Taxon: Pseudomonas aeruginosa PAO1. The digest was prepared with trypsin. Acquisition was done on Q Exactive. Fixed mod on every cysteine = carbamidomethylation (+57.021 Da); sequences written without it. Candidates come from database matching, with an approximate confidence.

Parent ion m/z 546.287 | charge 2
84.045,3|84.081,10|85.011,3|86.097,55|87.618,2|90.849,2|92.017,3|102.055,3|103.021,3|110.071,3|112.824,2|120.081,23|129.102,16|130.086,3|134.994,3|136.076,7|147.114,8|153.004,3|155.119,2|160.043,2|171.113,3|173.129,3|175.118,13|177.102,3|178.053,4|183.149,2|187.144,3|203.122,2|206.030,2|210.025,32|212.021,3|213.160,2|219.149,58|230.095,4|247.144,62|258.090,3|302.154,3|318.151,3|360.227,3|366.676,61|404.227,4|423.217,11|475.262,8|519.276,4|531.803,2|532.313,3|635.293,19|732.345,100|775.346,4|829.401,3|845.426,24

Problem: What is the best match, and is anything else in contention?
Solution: FVLPCASAAR
ID confidence: 99%
Other possibilities: n/a

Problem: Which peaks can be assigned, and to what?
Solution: {"86.097": "L/I immonium", "120.081": "F immonium", "175.118": "y1", "213.160": "internal VL", "219.149": "a2", "230.095": "internal PC-CO", "247.144": "b2", "258.090": "internal PC", "318.151": "y6++", "360.227": "b3", "366.676": "y7++", "404.227": "y4", "423.217": "y8++", "475.262": "y5", "635.293": "y6", "732.345": "y7", "845.426": "y8"}